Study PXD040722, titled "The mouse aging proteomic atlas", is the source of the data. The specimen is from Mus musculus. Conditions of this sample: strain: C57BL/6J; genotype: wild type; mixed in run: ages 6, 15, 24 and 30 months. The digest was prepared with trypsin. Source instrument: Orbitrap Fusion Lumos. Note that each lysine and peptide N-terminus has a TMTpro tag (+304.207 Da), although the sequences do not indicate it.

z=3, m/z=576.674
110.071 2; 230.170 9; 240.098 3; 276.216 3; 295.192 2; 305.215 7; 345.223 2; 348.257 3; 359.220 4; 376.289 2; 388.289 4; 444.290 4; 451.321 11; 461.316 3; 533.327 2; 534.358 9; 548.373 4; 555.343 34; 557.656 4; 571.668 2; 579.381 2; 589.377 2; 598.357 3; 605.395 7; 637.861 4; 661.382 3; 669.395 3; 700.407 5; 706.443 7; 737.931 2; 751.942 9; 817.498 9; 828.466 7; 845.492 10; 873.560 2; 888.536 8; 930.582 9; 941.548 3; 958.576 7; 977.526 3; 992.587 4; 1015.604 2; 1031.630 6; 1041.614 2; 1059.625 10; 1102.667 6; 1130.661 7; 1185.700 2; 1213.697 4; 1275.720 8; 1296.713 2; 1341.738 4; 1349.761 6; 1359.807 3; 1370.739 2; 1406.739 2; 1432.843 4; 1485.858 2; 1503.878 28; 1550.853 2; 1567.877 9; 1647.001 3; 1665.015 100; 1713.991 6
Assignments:
* 451.321 = y1 +K
* 598.357 = y2 +M(ox)
* 669.395 = y3 +A
* 461.316 = b1 +R
* 589.377 = b2 +Q
* 295.192 = b2^2
* 359.220 = b3^2 +Q
* 845.492 = b4 +Q
* 958.576 = b5 +L
* 1059.625 = b6 +T
* 1130.661 = b7 +A
* 534.358 = y2-64
* 605.395 = y3-64
* 706.443 = y4-64
* 700.407 = b3-17
* 828.466 = b4-17
* 941.548 = b5-17
* 1041.614 = b6-18
* 1213.697 = b8-64
* 817.498 = a4
* 930.582 = a5
* 1031.630 = a6
* 1102.667 = a7
* 555.343 = prec-64^3
* 305.215 = cleaved tag
Peptide: RQQQLTAM(ox)K 99%
Mods: oxidation on M8 | Theoretical neutral mass: 1727.0009 Da | Bonds covered: 8 of 8 | Measured neutral mass: 1727.000 Da | Order taken from the database: none